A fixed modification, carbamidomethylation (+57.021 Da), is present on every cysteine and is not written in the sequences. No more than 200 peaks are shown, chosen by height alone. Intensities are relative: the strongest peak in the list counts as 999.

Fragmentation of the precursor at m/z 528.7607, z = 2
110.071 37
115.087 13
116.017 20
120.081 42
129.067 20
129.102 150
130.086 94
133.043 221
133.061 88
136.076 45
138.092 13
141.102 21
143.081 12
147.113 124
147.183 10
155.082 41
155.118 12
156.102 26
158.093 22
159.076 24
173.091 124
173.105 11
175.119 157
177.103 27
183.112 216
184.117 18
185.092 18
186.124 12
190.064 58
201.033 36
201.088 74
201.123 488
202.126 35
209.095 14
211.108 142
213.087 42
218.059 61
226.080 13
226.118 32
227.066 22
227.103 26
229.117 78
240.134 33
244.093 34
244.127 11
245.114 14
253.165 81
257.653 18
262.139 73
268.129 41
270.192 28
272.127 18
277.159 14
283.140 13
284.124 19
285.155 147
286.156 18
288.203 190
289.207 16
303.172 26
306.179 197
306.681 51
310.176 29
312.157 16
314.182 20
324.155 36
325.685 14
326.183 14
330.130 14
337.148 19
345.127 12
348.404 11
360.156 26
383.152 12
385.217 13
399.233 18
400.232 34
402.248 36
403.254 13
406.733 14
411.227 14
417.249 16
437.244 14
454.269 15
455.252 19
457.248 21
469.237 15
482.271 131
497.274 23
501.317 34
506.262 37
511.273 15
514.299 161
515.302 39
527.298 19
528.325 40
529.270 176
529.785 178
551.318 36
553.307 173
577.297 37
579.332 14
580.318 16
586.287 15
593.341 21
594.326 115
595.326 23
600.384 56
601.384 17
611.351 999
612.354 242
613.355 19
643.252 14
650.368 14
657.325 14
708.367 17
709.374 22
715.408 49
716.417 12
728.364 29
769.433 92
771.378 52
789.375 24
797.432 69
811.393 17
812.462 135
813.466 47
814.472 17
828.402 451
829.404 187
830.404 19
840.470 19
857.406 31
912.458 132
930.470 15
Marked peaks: y1 175.119; y2 288.203; y3 417.249; y4 514.299; y4^2 257.653; y5 611.351; y5^2 306.179; y6 771.378; y7 828.402; b2 229.117; y1-17 158.093; y2-18 270.192; y3-18 399.233; y4-17 497.274; y5-18 593.341; y5-17 594.326; b2-18 211.108; b3-18 268.129; a2 201.123; int. GC-28 190.064; int. GC 218.059; int. PE 227.103; int. PPE 324.155; C(cam) immonium 133.043; a2 iso1 202.126; y2 iso1 289.207; y5^2 iso1 306.681; y4 iso1 515.302; y5-17 iso1 595.326; y5 iso1 612.354; y5 iso2 613.355; y7 iso1 829.404; y7 iso2 830.404
Suggested sequence: EVGCPPEIR [99%]
Molecular formula: C44H73N13O15S
Theoretical neutral mass: 1055.5070 Da
Error: -0.1 ppm
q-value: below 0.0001
Protein match: Tyrosine-based site-specific recombinase (int, Q1LK88)
Protein positions: 417-425
Taxon: Cupriavidus metallidurans
Observed mass: 1055.507 Da

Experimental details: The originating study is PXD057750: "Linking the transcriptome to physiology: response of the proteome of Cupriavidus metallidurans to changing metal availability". The biological material was derived from Cupriavidus metallidurans CH34. Digest: trypsin. Note that the data were acquired on Orbitrap Exploris 480 with HCD fragmentation.